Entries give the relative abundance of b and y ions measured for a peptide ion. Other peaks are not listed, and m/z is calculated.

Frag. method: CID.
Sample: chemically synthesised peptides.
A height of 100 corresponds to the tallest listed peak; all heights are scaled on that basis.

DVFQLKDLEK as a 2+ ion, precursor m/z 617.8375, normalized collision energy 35
  215.10;6 = b2
  276.16;17 = y2
  362.17;5 = b3
  389.24;26 = y3
  437.26;3 = y7++
  490.23;7 = b4
  504.27;21 = y4
  510.79;100 = y8++
  560.32;48 = y9++
  603.31;11 = b5
  632.36;24 = y5
  731.41;2 = b6
  745.45;35 = y6
  846.44;31 = b7
  873.50;17 = y7
  959.52;8 = b8
  1020.57;18 = y8
  1088.56;15 = b9

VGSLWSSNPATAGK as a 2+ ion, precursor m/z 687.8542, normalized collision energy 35
  204.13;3 = y2
  244.13;10 = b3
  275.17;6 = y3
  329.68;11 = y7++
  357.21;16 = b4
  373.20;6 = y8++
  376.22;10 = y4
  416.71;5 = y9++
  447.26;5 = y5
  509.75;16 = y10++
  543.29;24 = b5
  544.31;38 = y6
  566.29;13 = y11++
  609.81;8 = y12++
  630.32;20 = b6
  638.32;9 = y13++
  658.35;32 = y7
  717.36;4 = b7
  745.38;41 = y8
  831.40;10 = b8
  832.42;100 = y9
  928.45;3 = b9
  999.49;6 = b10
  1018.50;73 = y10
  1100.54;9 = b11
  1131.58;10 = y11
  1171.57;8 = b12
  1218.61;3 = y12
  1228.60;8 = b13

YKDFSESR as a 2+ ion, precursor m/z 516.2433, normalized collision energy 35
  175.12;5 = y1
  262.15;16 = y2
  292.17;22 = b2
  385.67;3 = b6++
  391.19;3 = y3
  407.19;11 = b3
  434.71;21 = y7++
  478.23;11 = y4
  554.26;4 = b4
  625.29;24 = y5
  641.29;1 = b5
  740.32;100 = y6
  770.34;8 = b6
  857.37;3 = b7
  868.42;1 = y7

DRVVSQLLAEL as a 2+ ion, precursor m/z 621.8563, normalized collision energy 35
  261.14;4 = y2
  279.16;1 = b5++
  332.18;5 = y3
  343.19;5 = b6++
  399.73;2 = b7++
  445.27;4 = y4
  456.27;14 = b8++
  470.27;7 = b4
  491.79;30 = b9++
  556.31;100 = b10++
  557.30;3 = b5
  558.35;4 = y5
  564.34;8 = y10++
  685.36;4 = b6
  686.41;2 = y6
  773.44;4 = y7
  798.45;9 = b7
  911.53;22 = b8
  982.57;20 = b9
  1111.61;5 = b10

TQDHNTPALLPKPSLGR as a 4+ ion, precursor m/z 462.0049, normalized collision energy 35
  230.11;8 = b2
  265.16;10 = y5++
  289.85;2 = y8+++
  298.62;4 = b5++
  327.55;3 = y9+++
  329.21;1 = y6++
  345.14;2 = b3
  349.15;26 = b6++
  377.73;46 = y7++
  383.58;86 = y11+++
  397.68;2 = b7++
  417.26;3 = y12+++
  432.26;3 = y4
  433.19;9 = b8++
  434.27;31 = y8++
  471.92;2 = b13+++
  482.20;6 = b4
  489.74;7 = b9++
  490.82;49 = y9++
  500.93;5 = b14+++
  526.33;12 = y10++
  529.31;18 = y5
  539.30;69 = y15+++
  546.28;4 = b10++
  574.86;100 = y11++
  581.99;6 = y16+++
  596.24;3 = b5
  625.39;5 = y12++
  682.41;3 = y13++
  697.29;16 = b6
  754.46;4 = y7
  865.38;2 = b8
  978.46;2 = b9

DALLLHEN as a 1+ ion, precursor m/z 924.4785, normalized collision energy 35
  300.16;4 = b3
  399.16;37 = y3
  413.24;8 = b4
  512.25;17 = y4
  526.32;10 = b5
  625.33;12 = y5
  663.38;55 = b6
  738.41;9 = y6
  792.43;100 = b7
  809.45;19 = y7

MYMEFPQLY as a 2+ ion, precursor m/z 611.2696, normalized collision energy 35
  182.08;5 = y1
  295.17;6 = y2
  426.15;2 = b3
  520.28;100 = y4
  555.19;20 = b4
  667.34;24 = y5
  702.26;65 = b5
  796.39;2 = y6
  799.32;1 = b6
  927.37;12 = b7
  1040.46;22 = b8

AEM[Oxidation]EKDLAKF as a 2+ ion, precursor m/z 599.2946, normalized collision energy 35
  201.09;6 = b2
  294.18;19 = y2
  348.12;4 = b3
  365.22;6 = y3
  417.19;10 = b7++
  425.74;2 = y7++
  452.71;1 = b8++
  477.16;7 = b4
  478.30;24 = y4
  499.25;40 = y8++
  516.76;19 = b9++
  563.78;9 = y9++
  593.33;3 = y5
  605.26;2 = b5
  720.29;25 = b6
  721.42;13 = y6
  833.37;22 = b7
  850.47;8 = y7
  904.41;100 = b8
  997.50;5 = y8
  1032.50;4 = b9

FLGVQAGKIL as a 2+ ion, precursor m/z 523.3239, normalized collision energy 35
  245.19;22 = y2
  261.16;32 = b2
  315.20;4 = y6++
  318.18;16 = b3
  364.74;2 = y7++
  373.28;10 = y3
  393.25;6 = y8++
  401.23;11 = b8++
  417.25;28 = b4
  430.30;35 = y4
  449.79;8 = y9++
  457.78;52 = b9++
  501.34;45 = y5
  545.31;15 = b5
  616.35;17 = b6
  629.40;52 = y6
  673.37;7 = b7
  728.47;9 = y7
  785.49;100 = y8
  801.46;62 = b8
  898.57;3 = y9
  914.55;27 = b9